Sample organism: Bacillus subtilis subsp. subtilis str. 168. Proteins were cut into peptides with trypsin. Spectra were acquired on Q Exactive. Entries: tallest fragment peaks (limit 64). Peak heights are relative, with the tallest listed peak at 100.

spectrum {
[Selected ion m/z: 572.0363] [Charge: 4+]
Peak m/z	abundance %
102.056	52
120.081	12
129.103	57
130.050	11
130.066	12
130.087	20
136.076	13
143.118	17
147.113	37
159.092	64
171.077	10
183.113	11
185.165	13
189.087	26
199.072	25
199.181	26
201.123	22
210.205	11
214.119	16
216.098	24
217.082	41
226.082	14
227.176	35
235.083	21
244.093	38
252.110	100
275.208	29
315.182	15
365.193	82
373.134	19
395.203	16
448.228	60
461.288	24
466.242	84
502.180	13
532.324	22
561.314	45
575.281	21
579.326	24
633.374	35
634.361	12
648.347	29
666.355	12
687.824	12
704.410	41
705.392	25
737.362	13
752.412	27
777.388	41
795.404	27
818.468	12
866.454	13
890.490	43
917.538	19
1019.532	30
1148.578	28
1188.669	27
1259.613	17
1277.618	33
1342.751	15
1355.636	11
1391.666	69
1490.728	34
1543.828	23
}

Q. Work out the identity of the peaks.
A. 102.056 E immonium | 129.103 y1-H2O | 130.087 y1-NH3 | 147.113 y1 | 159.092 W immonium | 183.113 int IS-H2O | 189.087 int SE-CO | 199.072 int SE-H2O | 201.123 int IS | 214.119 int VN | 216.098 int NE-CO | 217.082 int SE | 226.082 int NE-H2O | 235.083 b2-NH3 | 244.093 int NE | 252.110 b2 | 275.208 y2 | 315.182 int WK | 365.193 b3 | 373.134 int NEE | 448.228 b4-H2O | 461.288 y3 | 466.242 b4 | 502.180 int NEEE | 532.324 y4 | 561.314 b5-H2O | 579.326 b5 | 633.374 y5 | 648.347 b6-H2O | 666.355 b6 | 687.824 y11-NH3++ | 704.410 y6 | 737.362 y12-NH3++ | 777.388 b7-H2O | 795.404 b7 | 890.490 y7 | 1019.532 y8 | 1148.578 y9 | 1259.613 y10-H2O | 1277.618 y10 | 1391.666 y11 | 1490.728 y12

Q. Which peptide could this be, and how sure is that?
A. NHITISEVNEEEWATAWKK
Confidence: 0.98

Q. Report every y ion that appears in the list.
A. y1, y2, y3, y4, y5, y6, y7, y8, y9, y10, y11 and y12.

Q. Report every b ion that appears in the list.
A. b2, b3, b4, b5, b6 and b7.

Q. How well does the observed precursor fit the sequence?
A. Theoretical m/z 572.0354; mass error +1.6 ppm.

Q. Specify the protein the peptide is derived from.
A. Ribosomal protein L11 methyltransferase (prmA, P54460), residues 98 to 116.